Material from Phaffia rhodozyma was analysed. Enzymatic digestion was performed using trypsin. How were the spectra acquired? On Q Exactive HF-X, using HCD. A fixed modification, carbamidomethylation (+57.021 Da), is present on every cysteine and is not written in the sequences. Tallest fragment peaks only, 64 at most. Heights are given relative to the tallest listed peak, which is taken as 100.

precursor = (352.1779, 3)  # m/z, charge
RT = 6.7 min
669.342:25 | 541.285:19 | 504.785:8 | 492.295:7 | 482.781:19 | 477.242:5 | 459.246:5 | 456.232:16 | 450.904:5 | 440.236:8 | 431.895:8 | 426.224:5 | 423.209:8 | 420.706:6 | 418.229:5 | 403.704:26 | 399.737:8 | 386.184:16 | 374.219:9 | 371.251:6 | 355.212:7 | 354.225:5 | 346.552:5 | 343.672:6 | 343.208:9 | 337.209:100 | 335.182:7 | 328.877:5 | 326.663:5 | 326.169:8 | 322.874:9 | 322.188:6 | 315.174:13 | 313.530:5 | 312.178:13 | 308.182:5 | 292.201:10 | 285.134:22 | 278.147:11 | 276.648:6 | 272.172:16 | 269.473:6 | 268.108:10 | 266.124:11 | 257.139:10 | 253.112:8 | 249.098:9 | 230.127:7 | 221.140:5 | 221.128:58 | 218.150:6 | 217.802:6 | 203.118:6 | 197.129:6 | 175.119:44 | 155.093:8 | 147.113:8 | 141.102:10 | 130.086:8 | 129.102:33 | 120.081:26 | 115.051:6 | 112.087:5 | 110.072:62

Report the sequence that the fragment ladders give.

The precursor's neutral mass is 1053.512 Da, given m/z 352.1779 and charge 3+.

Series: y; read from: C-terminus; start: water plus a proton (19.018):
y1 175.119: +156.101 = R
y2 312.178: +137.059 = H
y3 440.236: +128.058 = Q
y4 541.285: +101.049 = T
y5 669.342: +128.057 = Q
Last y -> MH+ (whole peptide): 385.18 = a gap, not read here

Combined: <385.18>QTQHR. These steps give only the mass of each gap.

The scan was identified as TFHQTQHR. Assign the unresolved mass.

The gap of 385.18 is TFH, calculated 385.175.
Total: 1053.510 Da calculated, 1053.512 Da from the precursor.

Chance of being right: 99%
Fragment ions: Imm-H = 110.072; Imm-R-NH3 = 112.087; Imm-F = 120.081; y1 = 175.119; a2 = 221.128; y6+++ = 269.473; y2 = 312.178; y5-H2O++ = 326.169; y5-NH3++ = 326.663; b3 = 386.184; y6++ = 403.704; y3-NH3 = 423.209; y3 = 440.236; y7++ = 477.242; y4 = 541.285; y5 = 669.342